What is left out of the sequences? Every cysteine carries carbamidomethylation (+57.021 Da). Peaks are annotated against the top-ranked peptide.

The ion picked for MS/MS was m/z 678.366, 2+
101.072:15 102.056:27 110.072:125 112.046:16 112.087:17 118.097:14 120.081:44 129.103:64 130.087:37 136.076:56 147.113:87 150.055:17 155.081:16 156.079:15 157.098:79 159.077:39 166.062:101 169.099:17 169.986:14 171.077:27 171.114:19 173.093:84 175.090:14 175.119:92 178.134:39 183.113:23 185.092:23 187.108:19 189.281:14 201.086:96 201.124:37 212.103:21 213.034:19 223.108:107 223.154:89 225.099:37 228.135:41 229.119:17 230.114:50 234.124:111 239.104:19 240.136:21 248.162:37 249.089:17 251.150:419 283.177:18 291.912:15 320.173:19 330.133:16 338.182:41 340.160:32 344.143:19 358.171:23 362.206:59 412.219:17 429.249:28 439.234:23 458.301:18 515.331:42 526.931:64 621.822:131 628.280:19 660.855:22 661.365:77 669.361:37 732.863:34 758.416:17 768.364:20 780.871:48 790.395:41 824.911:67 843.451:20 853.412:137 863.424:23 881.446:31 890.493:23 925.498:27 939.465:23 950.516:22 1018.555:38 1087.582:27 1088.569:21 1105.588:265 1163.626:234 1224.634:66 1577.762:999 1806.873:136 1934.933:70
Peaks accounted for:
* 147.11 = y1 +K
* 248.16 = y2 +T
* 362.21 = y3 +N
* 890.49 = y8
* 1018.56 = y9 +Q
* 1105.59 = y10 +S
* 621.82 = y11 2+ +H
* 251.15 = b2 +LH
* 338.18 = b3 +S
* 768.36 = b7
* 881.45 = b8 +L
* 129.10 = y1-H2O
* 130.09 = y1-NH3
* 1087.58 = y10-H2O
* 1088.57 = y10-NH3
* 1224.63 = y11-H2O
* 320.17 = b3-H2O
* 863.42 = b8-H2O
* 223.15 = a2
* 669.36 = p-H2O 2+
* 101.07 = Imm-Q
* 110.07 = Imm-H
Best hit: LHSQNTSLINTK (prob. 0.50) or LHSQNTSLLNTK (prob. 0.50)
Mass alone cannot separate the I and L versions.
Observed mass: 1354.717 Da

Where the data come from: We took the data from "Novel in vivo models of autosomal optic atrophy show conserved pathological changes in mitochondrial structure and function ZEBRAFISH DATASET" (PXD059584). Source species: Danio rerio. Conditions of this sample: material: larval heads. Cleaved with trypsin. Tandem mass spectra were obtained on Q Exactive. Charge deconvolution was applied to those fragments whose charge was readable.